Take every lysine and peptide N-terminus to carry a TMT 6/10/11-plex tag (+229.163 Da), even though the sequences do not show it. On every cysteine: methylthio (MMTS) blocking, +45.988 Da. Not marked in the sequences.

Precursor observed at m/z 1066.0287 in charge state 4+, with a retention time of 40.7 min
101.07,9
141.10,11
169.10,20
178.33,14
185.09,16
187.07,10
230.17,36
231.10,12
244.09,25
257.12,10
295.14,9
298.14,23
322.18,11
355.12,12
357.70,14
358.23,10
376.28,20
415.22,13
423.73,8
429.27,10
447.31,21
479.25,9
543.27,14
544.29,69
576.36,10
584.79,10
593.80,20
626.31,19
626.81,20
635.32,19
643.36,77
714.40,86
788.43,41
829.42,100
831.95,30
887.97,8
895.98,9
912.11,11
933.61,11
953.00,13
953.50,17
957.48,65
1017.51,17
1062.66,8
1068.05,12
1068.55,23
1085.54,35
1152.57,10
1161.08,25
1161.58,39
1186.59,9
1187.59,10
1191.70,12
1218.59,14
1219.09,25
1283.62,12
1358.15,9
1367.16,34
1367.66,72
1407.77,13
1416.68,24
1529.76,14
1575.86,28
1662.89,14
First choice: QADVADQQTTELPAENGETENQSPASEEEKEAK - 99%
Mods: only the fixed ones
Formula: C168[13C]12H289N44[15N]3O71
Mass error: +2.2 ppm
Backbone bonds with an ion: 24 of 32
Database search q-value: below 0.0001
Source protein: Non-histone chromosomal protein HMG-14 (Hmgn1, P18608)
Organism: Mus musculus
Order not shown by the fragments: T10-E11, P13-N16, G17-E18, T19-E20, P24-A25, S26-E27
Assignments: 829.42 b6; 714.40 b5; 643.36 b4; 544.29 b3; 957.48 b7; 788.43 y10(2+); 1161.58 y17(2+) isotope; 230.17 whole tag; 1085.54 b8; 831.95 y11(2+); 1575.86 y10; 244.09 DQ internal; 1161.08 y17(2+); 1416.68 b11; 298.14 PAE internal; 1068.55 y15(2+) isotope; 447.31 y2; 376.28 y1; 169.10 PA internal; 953.50 y13(2+) isotope; 185.09 SP internal; 1529.76 b12; 1662.89 y11; 953.00 y13(2+); 1407.77 y8; 1068.05 y15(2+); 1191.70 y6; 231.10 TE internal; 933.61 y4; 141.10 PA-28 internal; 576.36 y3; 358.23 b1; 187.07 AD internal; 429.27 b2; 1152.57 y17-17(2+); 1187.59 b9 isotope; 257.12 QQ internal; 1186.59 b9; 1358.15 y21-17(2+); 895.98 y12(2+); 101.07 imm Q; 1062.66 y5

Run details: This one is from Mus musculus. Experimental condition: strain: C57BL/6J; material: quadriceps muscle; extract: TiO2 phosphopeptide enrichment (acetyl-lysine flow-through); sex: female; mixed groups: young, aged, aged + Corylin, pooled reference. The proteins were cleaved with trypsin. Acquired on Orbitrap Fusion Lumos.